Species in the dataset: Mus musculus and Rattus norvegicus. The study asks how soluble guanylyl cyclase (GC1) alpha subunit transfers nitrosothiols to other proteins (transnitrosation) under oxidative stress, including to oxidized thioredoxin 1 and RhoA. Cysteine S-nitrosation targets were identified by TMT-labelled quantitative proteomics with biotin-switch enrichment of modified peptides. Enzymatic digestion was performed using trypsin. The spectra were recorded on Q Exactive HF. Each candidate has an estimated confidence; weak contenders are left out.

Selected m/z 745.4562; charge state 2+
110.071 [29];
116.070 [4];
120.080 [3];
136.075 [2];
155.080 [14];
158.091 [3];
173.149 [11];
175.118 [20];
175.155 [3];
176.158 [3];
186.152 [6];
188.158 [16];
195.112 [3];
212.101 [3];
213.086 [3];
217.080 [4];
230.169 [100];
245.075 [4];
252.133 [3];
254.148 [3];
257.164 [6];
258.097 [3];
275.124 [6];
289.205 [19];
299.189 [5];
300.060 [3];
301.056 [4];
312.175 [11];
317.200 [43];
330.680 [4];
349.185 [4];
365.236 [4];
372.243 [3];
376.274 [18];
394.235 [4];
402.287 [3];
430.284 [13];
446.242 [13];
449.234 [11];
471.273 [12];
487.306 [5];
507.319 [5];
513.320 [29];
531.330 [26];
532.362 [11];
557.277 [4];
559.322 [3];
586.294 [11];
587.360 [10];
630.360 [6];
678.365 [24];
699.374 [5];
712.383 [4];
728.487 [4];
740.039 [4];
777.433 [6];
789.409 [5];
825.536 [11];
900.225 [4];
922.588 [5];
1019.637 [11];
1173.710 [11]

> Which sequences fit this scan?
* (tmt)-SPGPPPPVGVK(tmt): 0.99

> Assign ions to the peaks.
m/z 230.17: intact tag
m/z 317.20: b1
m/z 289.21: a1
m/z 376.27: y1
m/z 471.27: b3
m/z 1019.64: y8
m/z 532.36: y3
m/z 825.54: y6
m/z 1173.71: y10
m/z 587.36: y10++
m/z 922.59: y7
m/z 728.49: y5
m/z 349.19: internal PGPP
m/z 252.13: internal PGP
m/z 254.15: internal PVG
Probable co-eluting peptide: (tmt)-SLTM(ox)VEDNDDEEEDGDELLHHHR/4 at m/z 745.83, with y1 175.12, y2 312.18, b2 430.28, y3 449.23, b3 531.33, y4 586.29, b4 678.37, y5 699.37, b5 777.43